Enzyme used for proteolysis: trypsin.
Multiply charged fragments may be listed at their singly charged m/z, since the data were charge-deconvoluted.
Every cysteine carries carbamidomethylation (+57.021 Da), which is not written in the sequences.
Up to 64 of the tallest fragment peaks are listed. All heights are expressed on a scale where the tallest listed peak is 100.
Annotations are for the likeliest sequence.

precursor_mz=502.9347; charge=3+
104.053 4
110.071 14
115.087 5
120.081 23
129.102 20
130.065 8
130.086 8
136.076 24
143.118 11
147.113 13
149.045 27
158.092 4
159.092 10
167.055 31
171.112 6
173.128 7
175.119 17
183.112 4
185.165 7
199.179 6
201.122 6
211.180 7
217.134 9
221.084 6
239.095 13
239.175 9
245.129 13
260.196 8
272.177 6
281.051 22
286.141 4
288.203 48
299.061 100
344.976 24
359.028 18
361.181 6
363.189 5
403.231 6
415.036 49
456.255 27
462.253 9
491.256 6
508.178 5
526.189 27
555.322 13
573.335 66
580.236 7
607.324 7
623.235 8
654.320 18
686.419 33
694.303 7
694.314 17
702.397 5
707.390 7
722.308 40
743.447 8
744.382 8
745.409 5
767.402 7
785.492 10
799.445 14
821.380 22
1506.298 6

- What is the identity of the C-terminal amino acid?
  Arginine, R.

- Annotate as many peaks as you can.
  110.071 -> Imm-H | 158.092 -> y1-NH3 | 175.119 -> y1 | 286.141 -> int(GID) | 288.203 -> y2 | 403.231 -> y3 | 508.178 -> b5-H2O | 526.189 -> b5 | 555.322 -> y5-H2O | 573.335 -> y5 | 686.419 -> y6 | 694.314 -> a7 | 722.308 -> b7 | 785.492 -> y7 | 821.380 -> b8

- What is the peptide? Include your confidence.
  ASDHDPVVIGIDLR
Confidence: 0.99
Runners-up: none in contention

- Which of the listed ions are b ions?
  b5, b7 and b8.

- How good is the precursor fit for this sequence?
  The deviation from the calculated m/z of 502.9352 is -1.0 ppm.

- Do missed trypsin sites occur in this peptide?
  No missed cleavages.